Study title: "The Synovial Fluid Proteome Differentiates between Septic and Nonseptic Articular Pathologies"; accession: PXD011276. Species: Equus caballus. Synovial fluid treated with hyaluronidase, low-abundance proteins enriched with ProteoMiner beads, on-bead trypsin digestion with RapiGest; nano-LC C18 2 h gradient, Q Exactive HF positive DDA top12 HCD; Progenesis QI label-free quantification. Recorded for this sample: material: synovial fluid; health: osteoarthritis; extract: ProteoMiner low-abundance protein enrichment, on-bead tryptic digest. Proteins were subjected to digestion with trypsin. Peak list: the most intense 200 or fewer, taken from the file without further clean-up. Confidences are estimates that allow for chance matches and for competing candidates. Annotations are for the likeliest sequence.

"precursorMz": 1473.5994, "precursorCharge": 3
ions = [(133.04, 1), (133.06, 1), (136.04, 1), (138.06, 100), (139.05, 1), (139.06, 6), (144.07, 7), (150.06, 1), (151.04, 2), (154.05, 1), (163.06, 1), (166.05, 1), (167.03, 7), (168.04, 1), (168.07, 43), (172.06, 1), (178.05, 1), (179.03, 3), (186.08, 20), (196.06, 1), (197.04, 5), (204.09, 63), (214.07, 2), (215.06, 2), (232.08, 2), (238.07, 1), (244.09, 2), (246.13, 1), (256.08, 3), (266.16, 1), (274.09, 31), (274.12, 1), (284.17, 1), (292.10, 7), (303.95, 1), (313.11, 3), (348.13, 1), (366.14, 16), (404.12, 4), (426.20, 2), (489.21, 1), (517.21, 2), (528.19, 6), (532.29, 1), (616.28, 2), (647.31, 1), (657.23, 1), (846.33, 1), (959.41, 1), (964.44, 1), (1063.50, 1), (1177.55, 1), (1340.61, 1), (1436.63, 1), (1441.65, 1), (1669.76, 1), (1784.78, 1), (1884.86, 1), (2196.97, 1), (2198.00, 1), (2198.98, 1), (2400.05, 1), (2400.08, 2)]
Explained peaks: -
Potential peptides: unidentified